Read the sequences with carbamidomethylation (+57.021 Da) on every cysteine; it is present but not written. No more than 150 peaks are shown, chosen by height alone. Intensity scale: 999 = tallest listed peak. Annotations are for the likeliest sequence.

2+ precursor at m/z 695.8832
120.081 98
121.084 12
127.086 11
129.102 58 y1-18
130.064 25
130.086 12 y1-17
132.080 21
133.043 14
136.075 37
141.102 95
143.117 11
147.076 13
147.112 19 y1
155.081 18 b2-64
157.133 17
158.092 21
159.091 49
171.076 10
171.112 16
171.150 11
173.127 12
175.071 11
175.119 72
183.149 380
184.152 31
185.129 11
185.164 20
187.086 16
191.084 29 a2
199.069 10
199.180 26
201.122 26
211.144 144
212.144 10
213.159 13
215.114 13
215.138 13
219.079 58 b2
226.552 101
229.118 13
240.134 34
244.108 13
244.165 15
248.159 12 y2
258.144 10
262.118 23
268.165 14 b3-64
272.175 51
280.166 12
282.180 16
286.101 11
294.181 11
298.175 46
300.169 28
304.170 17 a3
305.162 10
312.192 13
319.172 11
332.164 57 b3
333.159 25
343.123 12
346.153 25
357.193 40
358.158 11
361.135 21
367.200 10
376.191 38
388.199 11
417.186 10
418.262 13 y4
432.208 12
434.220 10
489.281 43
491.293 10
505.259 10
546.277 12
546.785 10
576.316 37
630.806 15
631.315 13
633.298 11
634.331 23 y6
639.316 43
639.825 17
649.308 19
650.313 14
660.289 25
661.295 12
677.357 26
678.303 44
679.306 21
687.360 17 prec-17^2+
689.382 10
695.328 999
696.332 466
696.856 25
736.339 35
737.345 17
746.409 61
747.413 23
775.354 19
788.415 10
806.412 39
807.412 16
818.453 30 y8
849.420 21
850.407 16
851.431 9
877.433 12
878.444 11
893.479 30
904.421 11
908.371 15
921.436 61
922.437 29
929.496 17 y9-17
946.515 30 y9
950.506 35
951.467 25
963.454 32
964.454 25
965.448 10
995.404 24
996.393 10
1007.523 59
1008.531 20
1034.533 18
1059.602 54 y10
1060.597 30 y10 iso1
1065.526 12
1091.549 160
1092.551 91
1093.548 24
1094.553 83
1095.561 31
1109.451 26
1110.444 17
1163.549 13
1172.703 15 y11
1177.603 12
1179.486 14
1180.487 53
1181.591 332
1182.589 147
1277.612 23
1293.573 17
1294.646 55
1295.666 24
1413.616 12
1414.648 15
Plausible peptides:
1. M[Oxidation]AILQALSEGITK [0.90]
Chemical formula: C60H107N15O20S | Mass error: -1.4 ppm | Intensity explained: 8% | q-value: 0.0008 | Protein match: Nucleoside-diphosphate sugar epimerase (Ferpe_1332, H9UD16) | Location: 26-38 | Taxon: Fervidobacterium pennivorans

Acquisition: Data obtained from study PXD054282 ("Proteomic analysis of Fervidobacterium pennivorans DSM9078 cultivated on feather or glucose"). Organism: Fervidobacterium pennivorans DSM 9078. Digested with trypsin. MS used: Orbitrap Exploris 480.